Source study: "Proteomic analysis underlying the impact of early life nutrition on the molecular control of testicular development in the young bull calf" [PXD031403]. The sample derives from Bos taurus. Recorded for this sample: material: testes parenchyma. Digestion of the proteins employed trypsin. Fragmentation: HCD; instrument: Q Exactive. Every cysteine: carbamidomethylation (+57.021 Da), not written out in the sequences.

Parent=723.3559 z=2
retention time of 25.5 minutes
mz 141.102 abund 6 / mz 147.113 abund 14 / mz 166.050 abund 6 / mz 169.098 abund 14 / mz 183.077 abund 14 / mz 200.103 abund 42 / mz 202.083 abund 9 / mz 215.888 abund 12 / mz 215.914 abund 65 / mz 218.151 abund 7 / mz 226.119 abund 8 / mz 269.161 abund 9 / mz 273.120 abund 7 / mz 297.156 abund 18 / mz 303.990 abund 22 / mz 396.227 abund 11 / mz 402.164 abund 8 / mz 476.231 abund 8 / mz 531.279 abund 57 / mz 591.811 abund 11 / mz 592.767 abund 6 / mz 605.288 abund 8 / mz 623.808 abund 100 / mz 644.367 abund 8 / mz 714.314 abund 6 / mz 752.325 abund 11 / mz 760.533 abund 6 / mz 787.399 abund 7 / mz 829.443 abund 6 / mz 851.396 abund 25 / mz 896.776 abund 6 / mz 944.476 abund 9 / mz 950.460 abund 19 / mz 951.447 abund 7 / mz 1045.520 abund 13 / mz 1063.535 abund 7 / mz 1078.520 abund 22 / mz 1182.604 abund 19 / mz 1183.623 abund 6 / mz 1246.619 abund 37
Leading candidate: AQPAGAVVM[+15.9949]EGSNAK
Match confidence: very strong, 99%
Modifications: oxidation on M9
Calculated monoisotopic mass: 1444.6980 Da
Precursor error: -0.5 ppm
Share of listed intensity explained: 59%
Cleavages seen: 9 of 14
Neutral mass: 1444.697 Da
Residues the ladder does not order: A1-Q2, G5-A6, E10-N13
Peak identities: 623.808 -> y13^2, 200.103 -> b2, 1246.619 -> y13, 851.396 -> y8, 1078.520 -> y11, 950.460 -> y9, 297.156 -> b3, 183.077 -> b2-NH3, 169.098 -> internal PA, 147.113 -> y1, 752.325 -> y7, 591.811 -> y13-CH4SO^2, 396.227 -> internal PAGAV, 269.161 -> a3, 202.083 -> internal SN, 226.119 -> internal QP, 605.288 -> y6, 787.399 -> y8-CH4SO, 218.151 -> y2, 273.120 -> internal SNA, 141.102 -> internal PA-CO